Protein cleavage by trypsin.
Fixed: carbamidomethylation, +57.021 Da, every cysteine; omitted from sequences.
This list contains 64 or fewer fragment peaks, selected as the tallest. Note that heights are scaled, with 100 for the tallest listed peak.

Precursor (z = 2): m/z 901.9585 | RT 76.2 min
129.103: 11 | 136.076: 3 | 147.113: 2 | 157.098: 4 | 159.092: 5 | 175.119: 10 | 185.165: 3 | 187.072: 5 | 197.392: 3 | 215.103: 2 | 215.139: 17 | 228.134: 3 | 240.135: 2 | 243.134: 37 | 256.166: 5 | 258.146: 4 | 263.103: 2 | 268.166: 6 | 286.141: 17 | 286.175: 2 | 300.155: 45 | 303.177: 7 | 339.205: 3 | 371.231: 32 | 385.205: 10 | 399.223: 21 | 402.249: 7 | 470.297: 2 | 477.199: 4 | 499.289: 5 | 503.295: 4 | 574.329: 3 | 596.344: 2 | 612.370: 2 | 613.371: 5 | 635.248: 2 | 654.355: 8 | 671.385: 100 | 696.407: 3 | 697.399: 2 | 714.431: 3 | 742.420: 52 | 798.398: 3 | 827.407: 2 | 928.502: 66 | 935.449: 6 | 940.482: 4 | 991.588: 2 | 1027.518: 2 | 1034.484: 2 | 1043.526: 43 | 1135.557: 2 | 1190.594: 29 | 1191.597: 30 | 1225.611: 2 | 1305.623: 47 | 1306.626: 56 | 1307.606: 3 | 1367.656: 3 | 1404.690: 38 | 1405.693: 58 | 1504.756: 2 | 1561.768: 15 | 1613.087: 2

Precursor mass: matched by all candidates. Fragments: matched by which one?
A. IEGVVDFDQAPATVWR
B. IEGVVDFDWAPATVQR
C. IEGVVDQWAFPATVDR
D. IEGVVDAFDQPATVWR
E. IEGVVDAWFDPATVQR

IEGVVDFDWAPATVQR, option B. Ion matches (b and y): 9 for A, 15 for B, 7 for C, 7 for D and 12 for E.

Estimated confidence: secure, 99%
Peak labels:
* 671.385 = y6
* 928.502 = y8
* 1405.693 = y12 M+1
* 1306.626 = y11 M+1
* 742.420 = y7
* 1305.623 = y11
* 300.155 = b3
* 1043.526 = y9
* 1404.690 = y12
* 243.134 = b2
* 371.231 = a4
* 1191.597 = y10 M+1
* 1190.594 = y10
* 399.223 = b4
* 286.141 = EGV internal
* 215.139 = a2
* 129.103 = GV-CO internal
* 175.119 = y1
* 385.205 = EGVV internal
* 654.355 = y6-NH3
* 402.249 = y3
* 303.177 = y2
* 187.072 = EG internal
* 256.166 = GVV internal
* 159.092 = immonium W
* 503.295 = y4
* 477.199 = VDFD internal
* 157.098 = GV internal
* 228.134 = VQ internal
* 574.329 = y5
* 263.103 = DF internal
* 240.135 = APA internal
* 215.103 = VD internal
Likely also present: VIHDNFTIVEGLMTTVHSYTATQK [z=3] - y1 147.113, y7 798.398, b7 827.407, b8 940.482, y12 1367.656